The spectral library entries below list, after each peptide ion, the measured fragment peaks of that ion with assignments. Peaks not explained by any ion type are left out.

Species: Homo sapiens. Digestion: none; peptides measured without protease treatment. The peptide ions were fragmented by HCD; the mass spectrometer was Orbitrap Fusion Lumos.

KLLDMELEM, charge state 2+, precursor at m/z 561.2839
{150.058, 100} (y1)
{730.381, 84} (b6)
{843.465, 75} (b7)
{261.090, 69} (y2-H2O)
{972.507, 60} (b8)
{243.134, 20} (internal EL)
{489.201, 20} (internal LDME)
{601.338, 18} (b5)
{470.296, 14} (b4)
{815.472, 14} (a7)
{712.370, 12} (b6-H2O)
{376.117, 12} (internal DME)
{355.271, 11} (b3)
{215.139, 11} (internal EL-CO)
{944.512, 9} (a8)
{279.102, 8} (y2)
{825.451, 8} (b7-H2O)
{954.498, 6} (b8-H2O)
{702.386, 6} (a6)
{452.287, 6} (b4-H2O)
{229.118, 5} (internal LD)
{242.186, 5} (b2)
{374.174, 5} (y3-H2O)
{201.123, 4} (internal LD-CO)
{337.260, 4} (b3-H2O)
ID confidence: high, 99%

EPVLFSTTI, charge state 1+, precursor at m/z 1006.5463
{421.244, 100} (b4-H2O)
{439.255, 43} (b4)
{310.212, 40} (internal PVL)
{326.171, 27} (b3)
{568.314, 27} (b5-H2O)
{586.323, 26} (b5)
{558.330, 21} (a5)
{655.345, 17} (b6-H2O)
{411.261, 15} (a4)
{298.176, 14} (a3)
{199.108, 12} (a2)
{457.282, 11} (internal PVLF)
{227.102, 10} (b2)
{233.149, 9} (y2)
{120.081, 9} (imm F)
{348.191, 8} (internal LFS)
{645.359, 7} (a6)
{756.397, 6} (b7-H2O)
{673.355, 5} (b6)
ID confidence: high, 99%

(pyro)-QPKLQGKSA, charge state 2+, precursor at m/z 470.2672
{177.087, 100} (y2)
{425.744, 75} (b8++)
{763.444, 65} (b7)
{450.271, 59} (b4)
{578.329, 52} (b5)
{181.097, 51} (a2)
{209.092, 48} (b2)
{362.204, 43} (y4)
{416.738, 40} (b8-H2O++)
{635.353, 40} (b6)
{432.262, 38} (b4-H2O)
{159.076, 35} (y2-H2O)
{618.324, 35} (b6-NH3)
{422.276, 24} (a4)
{490.264, 19} (y5)
{373.713, 14} (b7-NH3++)
ID confidence: high, 99%